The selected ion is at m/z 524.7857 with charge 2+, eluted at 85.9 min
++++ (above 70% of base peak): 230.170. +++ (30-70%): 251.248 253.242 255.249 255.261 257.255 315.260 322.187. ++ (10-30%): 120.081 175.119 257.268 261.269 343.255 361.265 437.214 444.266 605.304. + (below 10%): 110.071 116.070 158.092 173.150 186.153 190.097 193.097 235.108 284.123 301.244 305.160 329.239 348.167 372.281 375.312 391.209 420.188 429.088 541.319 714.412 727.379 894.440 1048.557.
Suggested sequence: [TMT6plex]-VDPAN[Deamidated]FR
Confidence in the match: 0.99
Modified residues: a TMT 6/10/11-plex tag on the N-terminus and deamidation on N5
Calculated monoisotopic mass: 1047.5552 Da
Error: +1.6 ppm
Matched intensity: 43%
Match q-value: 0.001
Source protein: Hemoglobin subunit alpha-A (A0A3Q2D3G2)
Position in protein: 95-101
Protein's organism: Cyprinodon variegatus
Neutral mass: 1047.557 Da
Stretches of unproven order: none
Labelled peaks:
- F immonium, 120.08
- y_1-NH3, 158.09
- y_1, 175.12
- whole tag, 230.17
- int DPA, 284.12
- a_1, 301.24
- y_2-NH3, 305.16
- y_2, 322.19
- b_1, 329.24
- y_3-NH3, 420.19
- y_3, 437.21
- b_2, 444.27
- b_3, 541.32
- y_5, 605.30
- b_5, 727.38
- precursor, 1048.56

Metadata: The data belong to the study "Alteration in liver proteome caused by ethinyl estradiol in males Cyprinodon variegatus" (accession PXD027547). Sample origin: Cyprinodon variegatus. The sample: run type: fraction series; material: liver; sex: male; TMT mix: 5 ethinyl estradiol 100 ng/L pools and 5 solvent control (DMSO) pools; time: 7 days exposure. Digestion was done with trypsin. These spectra were measured on LTQ Orbitrap Elite.